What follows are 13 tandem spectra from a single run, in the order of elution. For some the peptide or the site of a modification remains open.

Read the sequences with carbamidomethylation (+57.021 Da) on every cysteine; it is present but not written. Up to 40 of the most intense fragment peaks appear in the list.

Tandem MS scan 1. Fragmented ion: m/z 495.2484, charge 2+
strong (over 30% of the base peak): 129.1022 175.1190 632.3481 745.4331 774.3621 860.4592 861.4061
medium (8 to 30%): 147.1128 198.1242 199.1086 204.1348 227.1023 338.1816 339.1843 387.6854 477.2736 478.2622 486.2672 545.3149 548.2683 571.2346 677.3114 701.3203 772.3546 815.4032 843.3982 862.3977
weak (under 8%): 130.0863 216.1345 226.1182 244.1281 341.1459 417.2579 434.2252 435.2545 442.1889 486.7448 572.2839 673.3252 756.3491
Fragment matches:
147.11  y1 +K
204.13  y2 +G
434.23  y4 +TE
548.27  y5 +N
677.31  y6 +E
774.36  y7 +P
387.69  y7²⁺
216.13  b2 +KS
129.10  y1-H2O
130.09  y1-NH3
756.35  y7-H2O
198.12  b2-H2O
199.11  b2-NH3
341.15  int(PEN)
571.23  int(PENTE)
Peptide candidates:
#1 KSPENTEGK, confident
Calculated monoisotopic mass: 988.4825 Da; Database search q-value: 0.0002; Precursor neutral mass: 988.482 Da; Order not shown by the fragments: K1-S2, T6-E7
Looks chimeric with: RGTEQEAAK [z=2] - b5 572.28, b6 701.32, b7 772.35, b8 843.40

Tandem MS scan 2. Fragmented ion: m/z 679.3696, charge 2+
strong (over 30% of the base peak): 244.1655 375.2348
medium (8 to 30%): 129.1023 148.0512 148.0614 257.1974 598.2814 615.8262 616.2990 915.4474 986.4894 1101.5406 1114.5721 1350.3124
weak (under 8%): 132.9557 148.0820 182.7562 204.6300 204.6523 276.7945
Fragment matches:
244.17  y2 +PK
1101.54  y10
257.20  b2 +KK
915.45  b8
986.49  b9 +A
1114.57  b10 +K
129.10  y1-H2O
Peptide candidates:
#1 KKAEEEAEAKPK, probable
Calculated monoisotopic mass: 1356.7249 Da; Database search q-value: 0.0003; Precursor neutral mass: 1356.725 Da; Order not shown by the fragments: A3-E8, P11-K12

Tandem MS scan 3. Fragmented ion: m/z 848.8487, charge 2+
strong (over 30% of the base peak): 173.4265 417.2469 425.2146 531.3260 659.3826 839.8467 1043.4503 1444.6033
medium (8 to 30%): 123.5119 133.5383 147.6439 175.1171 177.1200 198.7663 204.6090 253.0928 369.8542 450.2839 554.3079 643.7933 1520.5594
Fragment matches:
175.12  y1 +R
1043.45  y10
1444.60  y14
253.09  b2 +HD
839.85  p-H2O²⁺
Peptide candidates:
#1 HDDGTQSDSENAGAHR, possible
Precursor neutral mass: 1695.683 Da

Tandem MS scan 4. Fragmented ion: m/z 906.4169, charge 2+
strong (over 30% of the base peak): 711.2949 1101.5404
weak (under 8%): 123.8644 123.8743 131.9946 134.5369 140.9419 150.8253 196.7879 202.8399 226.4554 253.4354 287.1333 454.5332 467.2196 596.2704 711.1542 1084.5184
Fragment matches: no ion series assigned
Peptide candidates: unassigned
Precursor neutral mass: 1810.819 Da

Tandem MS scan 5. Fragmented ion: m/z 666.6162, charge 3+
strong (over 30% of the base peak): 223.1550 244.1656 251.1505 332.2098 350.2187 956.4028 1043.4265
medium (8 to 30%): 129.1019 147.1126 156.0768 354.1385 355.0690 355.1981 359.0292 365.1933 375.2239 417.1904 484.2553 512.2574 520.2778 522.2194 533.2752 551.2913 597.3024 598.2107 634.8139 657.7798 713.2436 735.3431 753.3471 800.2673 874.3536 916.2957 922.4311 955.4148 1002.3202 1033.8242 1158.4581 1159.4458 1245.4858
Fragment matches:
147.11  y1 +K
244.17  y2 +P
597.30  y5 +SHE
956.40  y8 +DDE
1043.43  y9 +S
522.22  y9²⁺
1158.46  y10 +D
1245.49  y11 +S
874.35  y16²⁺
251.15  b2 +HI
350.22  b3 +V
551.29  b5 +SN
753.35  b7 +DS
955.41  b9 +SD
129.10  y1-H2O
355.20  y3-H2O
332.21  b3-H2O
533.28  b5-H2O
735.34  b7-H2O
223.16  a2
354.14  int(ESH)
Peptide candidates:
#1 HIVSNDSSDSDDESHEPK, confident
Calculated monoisotopic mass: 1996.8246 Da; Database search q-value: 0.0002; Precursor neutral mass: 1996.827 Da; Order not shown by the fragments: H1-I2, S4-N5, D6-S7, D11-E13, S14-E16

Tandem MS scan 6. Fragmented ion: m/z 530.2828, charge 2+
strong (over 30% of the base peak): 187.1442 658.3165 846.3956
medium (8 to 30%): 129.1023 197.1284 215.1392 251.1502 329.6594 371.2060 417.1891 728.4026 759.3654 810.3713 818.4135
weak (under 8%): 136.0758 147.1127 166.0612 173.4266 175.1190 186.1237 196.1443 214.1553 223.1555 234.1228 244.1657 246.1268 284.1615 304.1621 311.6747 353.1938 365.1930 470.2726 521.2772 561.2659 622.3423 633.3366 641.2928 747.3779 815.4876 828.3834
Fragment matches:
147.11  y1 +K
371.21  y3 +HS
470.27  y4 +V
633.34  y5 +Y
747.38  y6 +N
818.41  y7 +A
129.10  y1-H2O
353.19  y3-H2O
214.16  a2
521.28  p-H2O²⁺
136.08  imm(Y)
Peptide candidates:
#1 QLANYVHSK, probable
Calculated monoisotopic mass: 1058.5509 Da; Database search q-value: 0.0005; Precursor neutral mass: 1058.551 Da; Order not shown by the fragments: Q1-L2, H7-S8

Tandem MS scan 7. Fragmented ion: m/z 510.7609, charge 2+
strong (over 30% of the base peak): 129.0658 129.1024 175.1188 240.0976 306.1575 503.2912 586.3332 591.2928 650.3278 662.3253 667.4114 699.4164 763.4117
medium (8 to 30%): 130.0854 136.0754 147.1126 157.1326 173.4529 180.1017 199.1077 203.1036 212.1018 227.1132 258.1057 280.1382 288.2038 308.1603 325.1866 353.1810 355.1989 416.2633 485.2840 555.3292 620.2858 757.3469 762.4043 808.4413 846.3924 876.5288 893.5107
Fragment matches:
175.12  y1 +R
288.20  y2 +I
416.26  y3 +Q
503.29  y4 +S
650.33  y5 +M(ox)
763.41  y6 +L
258.11  b2 +EQ
846.39  b7
485.28  y4-H2O
586.33  y5-CH4SO
699.42  y6-CH4SO
240.10  b2-H2O
353.18  b3-H2O
Peptide candidates:
#1 EQLM(ox)SQIR, confident
Calculated monoisotopic mass: 1019.5070 Da; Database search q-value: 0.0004; Precursor neutral mass: 1019.507 Da; Order not shown by the fragments: E1-Q2

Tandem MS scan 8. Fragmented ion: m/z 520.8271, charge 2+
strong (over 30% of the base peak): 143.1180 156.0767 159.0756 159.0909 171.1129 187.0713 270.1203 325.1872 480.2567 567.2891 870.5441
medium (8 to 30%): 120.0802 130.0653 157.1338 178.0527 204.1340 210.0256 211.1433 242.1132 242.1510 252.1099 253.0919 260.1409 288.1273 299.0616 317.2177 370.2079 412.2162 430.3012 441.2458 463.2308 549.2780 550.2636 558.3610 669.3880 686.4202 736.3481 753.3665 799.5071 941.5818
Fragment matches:
204.13  y2 +GK
317.22  y3 +L
430.30  y4 +I
558.36  y5 +Q
686.42  y6 +Q
799.51  y7 +I
870.54  y8 +A
941.58  y9 +A
171.11  b2 +VA
242.15  b3 +A
669.39  y6-NH3
143.12  a2
370.21  int(IQQ)
441.25  int(AIQQ)
Peptide candidates:
#1 VAAIQQILGK, confident
Calculated monoisotopic mass: 1039.6390 Da; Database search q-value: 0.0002; Precursor neutral mass: 1039.640 Da; Order not shown by the fragments: G9-K10

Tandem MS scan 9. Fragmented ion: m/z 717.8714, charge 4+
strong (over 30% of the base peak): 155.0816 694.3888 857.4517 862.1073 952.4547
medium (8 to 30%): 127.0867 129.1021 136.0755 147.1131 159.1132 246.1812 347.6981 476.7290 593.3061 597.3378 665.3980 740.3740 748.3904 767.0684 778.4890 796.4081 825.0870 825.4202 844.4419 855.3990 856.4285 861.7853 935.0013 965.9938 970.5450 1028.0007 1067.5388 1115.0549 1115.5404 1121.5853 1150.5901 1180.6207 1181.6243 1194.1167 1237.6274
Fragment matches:
147.11  y1 +K
246.18  y2 +V
844.44  y13²⁺
965.99  y15²⁺ +QD
1121.59  y18²⁺ +PTI
767.07  y19³⁺ +G
825.09  y21³⁺ +SS
155.08  b2 +GP
129.10  y1-H2O
127.09  a2
136.08  imm(Y)
825.42  y21³⁺ 13C
Peptide candidates:
#1 GPIQSSGPTIQDYLNRPRPTWEEVK, likely
#2 GPTQSVGPTIQDYLNRPRPTWEEVK, unlikely
Precursor neutral mass: 2867.456 Da
Looks chimeric with: EDSAPSKPVVGIIYPPPEVR [z=3] - y5 597.34, y6 694.39, y7 857.45, b11 1067.54, b12 1180.62

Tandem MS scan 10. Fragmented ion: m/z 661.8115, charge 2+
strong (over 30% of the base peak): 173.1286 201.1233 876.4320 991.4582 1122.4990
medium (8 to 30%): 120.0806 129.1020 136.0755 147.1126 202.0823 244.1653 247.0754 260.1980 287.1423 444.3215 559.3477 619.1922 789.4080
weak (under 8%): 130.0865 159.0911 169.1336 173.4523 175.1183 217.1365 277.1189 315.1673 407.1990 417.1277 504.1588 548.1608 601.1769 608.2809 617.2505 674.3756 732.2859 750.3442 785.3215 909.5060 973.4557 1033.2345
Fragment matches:
147.11  y1 +K
260.20  y2 +L
444.32  y4 +AL
559.35  y5 +D
674.38  y6 +D
789.41  y7 +D
876.43  y8 +S
991.46  y9 +D
1122.50  y10 +M
201.12  b2 +SL
129.10  y1-H2O
130.09  y1-NH3
973.46  y9-H2O
173.13  a2
247.08  int(MD)
417.13  int(DDDA)
Peptide candidates:
#1 SLMDSDDDALLK, confident
Calculated monoisotopic mass: 1321.6071 Da; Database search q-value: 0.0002; Precursor neutral mass: 1321.608 Da; Order not shown by the fragments: S1-L2, A9-L10

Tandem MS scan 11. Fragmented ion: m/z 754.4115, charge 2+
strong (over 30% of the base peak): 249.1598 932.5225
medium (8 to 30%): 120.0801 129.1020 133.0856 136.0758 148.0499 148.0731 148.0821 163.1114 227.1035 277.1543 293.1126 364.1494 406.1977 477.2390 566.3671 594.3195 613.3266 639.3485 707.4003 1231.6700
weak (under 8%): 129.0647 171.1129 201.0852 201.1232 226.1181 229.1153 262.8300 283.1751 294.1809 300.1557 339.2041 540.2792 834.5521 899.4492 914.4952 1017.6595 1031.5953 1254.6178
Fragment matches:
294.18  y2 +FK
594.32  y5 +SNV
707.40  y6 +L
932.52  y8 +PQ
1031.60  y9 +V
1231.67  y11 +EA
277.15  b2 +LY
406.20  b3 +E
477.24  b4 +A
914.50  b8
129.10  y1-H2O
249.16  a2
171.11  int(AV)
201.09  int(EA)
201.12  int(LS)
226.12  int(PQ)
293.11  int(YE)
300.16  int(EAV)
339.20  int(PQL)
364.15  int(YEA)
540.28  int(PQLSN)
639.35  int(PQLSNV)
120.08  imm(F)
136.08  imm(Y)
Peptide candidates:
#1 LYEAVPQLSNVFK, confident
Calculated monoisotopic mass: 1506.8082 Da; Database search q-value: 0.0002; Precursor neutral mass: 1506.808 Da; Order not shown by the fragments: L1-Y2, P6-Q7, S9-V11, F12-K13

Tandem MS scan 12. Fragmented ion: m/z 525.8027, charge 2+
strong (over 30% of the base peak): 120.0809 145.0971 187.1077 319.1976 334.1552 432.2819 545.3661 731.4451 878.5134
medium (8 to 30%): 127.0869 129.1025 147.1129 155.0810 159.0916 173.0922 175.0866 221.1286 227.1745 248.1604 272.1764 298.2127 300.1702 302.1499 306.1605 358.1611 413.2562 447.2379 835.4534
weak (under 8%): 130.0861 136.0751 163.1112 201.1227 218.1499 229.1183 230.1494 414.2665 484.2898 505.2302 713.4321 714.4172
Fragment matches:
147.11  y1 +K
248.16  y2 +T
319.20  y3 +A
432.28  y4 +L
545.37  y5 +L
731.45  y6 +W
878.51  y7 +F
173.09  b2 +AT
129.10  y1-H2O
130.09  y1-NH3
230.15  y2-H2O
414.27  y4-H2O
713.43  y6-H2O
714.42  y6-NH3
155.08  b2-H2O
302.15  b3-H2O
145.10  a2
227.17  int(LL)
272.18  int(WL-CO)
298.21  int(LLA)
300.17  int(WL)
306.16  int(FW-CO)
334.16  int(FW)
413.26  int(WLL)
447.24  int(FWL)
484.29  int(WLLA)
120.08  imm(F)
159.09  imm(W)
Peptide candidates:
#1 ATFWLLATK, confident
Calculated monoisotopic mass: 1049.5910 Da; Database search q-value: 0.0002; Precursor neutral mass: 1049.591 Da; Order not shown by the fragments: A1-T2

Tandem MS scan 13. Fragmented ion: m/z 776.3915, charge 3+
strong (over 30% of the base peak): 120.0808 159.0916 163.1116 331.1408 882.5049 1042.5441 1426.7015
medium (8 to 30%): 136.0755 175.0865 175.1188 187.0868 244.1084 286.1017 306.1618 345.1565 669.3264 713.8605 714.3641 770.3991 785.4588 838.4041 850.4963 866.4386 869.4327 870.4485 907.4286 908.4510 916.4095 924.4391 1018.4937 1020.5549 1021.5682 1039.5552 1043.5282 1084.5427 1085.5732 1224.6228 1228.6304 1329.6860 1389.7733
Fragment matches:
785.46  y7
882.50  y8 +P
1042.54  y9 +C
1228.63  y10 +W
1329.69  y11 +T
1426.70  y12 +P
713.86  y12²⁺
770.40  y13²⁺ +L
331.14  b3 +SGW
244.11  int(GW)
345.16  int(TGW)
159.09  imm(W)
714.36  y12²⁺ 13C
Peptide candidates:
#1 SGWLTGWLPTWCPTSISHLK, probable
Calculated monoisotopic mass: 2326.1569 Da; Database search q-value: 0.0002; Precursor neutral mass: 2326.153 Da; Order not shown by the fragments: S1-W3, L4-W7, T14-K20

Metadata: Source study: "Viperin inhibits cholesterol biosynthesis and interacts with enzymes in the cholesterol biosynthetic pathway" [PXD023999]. The origin of the sample is Homo sapiens. Sample conditions: strain: HEK293T; material: cells; genotype: 3x-FLAG-viperin overexpression; treatment: anti-FLAG pull-down; extract: anti-FLAG immunoprecipitation. Digestion: trypsin. Fragment spectra were generated by HCD and measured on Orbitrap Fusion.